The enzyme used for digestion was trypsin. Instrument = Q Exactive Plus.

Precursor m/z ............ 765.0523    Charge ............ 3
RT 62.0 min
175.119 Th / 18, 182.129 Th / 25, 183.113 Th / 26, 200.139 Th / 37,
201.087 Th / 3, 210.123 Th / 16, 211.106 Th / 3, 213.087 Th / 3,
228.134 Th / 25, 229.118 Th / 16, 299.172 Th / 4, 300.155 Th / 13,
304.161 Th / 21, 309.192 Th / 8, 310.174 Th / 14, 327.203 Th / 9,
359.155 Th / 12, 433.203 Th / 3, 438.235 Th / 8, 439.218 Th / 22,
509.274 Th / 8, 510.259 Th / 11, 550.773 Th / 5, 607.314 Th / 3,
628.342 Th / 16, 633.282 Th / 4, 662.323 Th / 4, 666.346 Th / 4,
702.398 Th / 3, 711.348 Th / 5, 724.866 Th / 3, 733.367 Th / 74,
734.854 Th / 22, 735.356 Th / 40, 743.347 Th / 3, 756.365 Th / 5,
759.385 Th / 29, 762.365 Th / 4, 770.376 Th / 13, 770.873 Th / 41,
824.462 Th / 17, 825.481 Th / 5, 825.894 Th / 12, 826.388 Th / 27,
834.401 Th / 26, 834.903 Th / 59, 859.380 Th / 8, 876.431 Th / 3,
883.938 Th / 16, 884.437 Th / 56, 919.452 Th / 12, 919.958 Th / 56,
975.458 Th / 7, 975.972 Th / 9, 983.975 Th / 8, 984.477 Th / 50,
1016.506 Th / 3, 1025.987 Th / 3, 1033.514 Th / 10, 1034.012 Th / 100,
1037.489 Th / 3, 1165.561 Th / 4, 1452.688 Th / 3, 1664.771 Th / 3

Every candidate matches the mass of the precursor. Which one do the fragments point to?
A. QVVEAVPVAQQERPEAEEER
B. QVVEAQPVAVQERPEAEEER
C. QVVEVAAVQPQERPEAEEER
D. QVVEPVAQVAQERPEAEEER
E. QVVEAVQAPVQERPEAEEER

Answer: E
b and y ions matched in the spectrum: 12 for A, 11 for B, 11 for C, 10 for D and 14 for E.

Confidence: 99%
Assignments:
y1 175.119
y2 304.161
y3 433.203
y5 633.282
y7 859.380
y12^2+ 734.854
y13^2+ 770.376
y14^2+ 834.401
y15^2+ 883.938
y16^2+ 919.452
y17^2+ 983.975
y18^2+ 1033.514
b2 228.134
b3 327.203
y14-17^2+ 825.894
y17-17^2+ 975.458
b2-18 210.123
b2-17 211.106
b3-18 309.192
b3-17 310.174
b4-18 438.235
b4-17 439.218
b5-18 509.274
b5-17 510.259
a2 200.139
parent-17^3+ 759.385
int. AVQ 299.172
int. VEA 300.155